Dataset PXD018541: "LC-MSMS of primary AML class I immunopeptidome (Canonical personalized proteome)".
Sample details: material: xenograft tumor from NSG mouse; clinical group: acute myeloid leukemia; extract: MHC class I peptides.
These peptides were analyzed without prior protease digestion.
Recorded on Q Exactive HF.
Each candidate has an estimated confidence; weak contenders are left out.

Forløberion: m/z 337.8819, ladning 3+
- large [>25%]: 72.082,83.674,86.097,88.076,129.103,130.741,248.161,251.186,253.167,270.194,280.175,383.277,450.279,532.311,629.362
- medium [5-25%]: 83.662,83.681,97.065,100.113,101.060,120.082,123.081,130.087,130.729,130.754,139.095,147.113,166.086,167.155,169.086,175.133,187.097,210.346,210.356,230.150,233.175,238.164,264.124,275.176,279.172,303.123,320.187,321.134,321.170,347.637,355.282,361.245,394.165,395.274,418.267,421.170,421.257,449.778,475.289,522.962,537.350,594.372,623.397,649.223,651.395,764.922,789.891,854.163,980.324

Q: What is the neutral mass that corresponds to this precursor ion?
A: Using (m/z − 1.00728) × 3, the mass is 1010.624 Da.

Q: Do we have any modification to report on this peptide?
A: No.

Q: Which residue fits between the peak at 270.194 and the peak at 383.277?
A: Difference 113.083, in line with leucine or isoleucine (L/I) (residue mass 113.084).

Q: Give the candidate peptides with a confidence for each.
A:
1. IRIPGGGITK, 0.99

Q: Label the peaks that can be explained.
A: 86.097 imm L/I, 129.103 y1-18, 130.087 y1-17, 147.113 y1, 230.150 y2-18, 248.161 y2, 253.167 b2-17, 270.194 b2, 355.282 a3, 361.245 y3, 383.277 b3, 418.267 y4, 449.778 y9^2, 475.289 y5, 532.311 y6, 537.350 b5, 594.372 b6, 623.397 a7, 629.362 y7, 651.395 b7

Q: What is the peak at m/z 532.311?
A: At m/z 532.311: y6, corresponding to the last 6 residues (GGGITK), charge 1+.

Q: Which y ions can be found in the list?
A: y1, y2, y3, y4, y5, y6, y7 and y9.

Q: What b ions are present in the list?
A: b2, b3, b5, b6 and b7.

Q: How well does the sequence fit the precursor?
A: Calc. m/z 337.8818, error +0.2 ppm.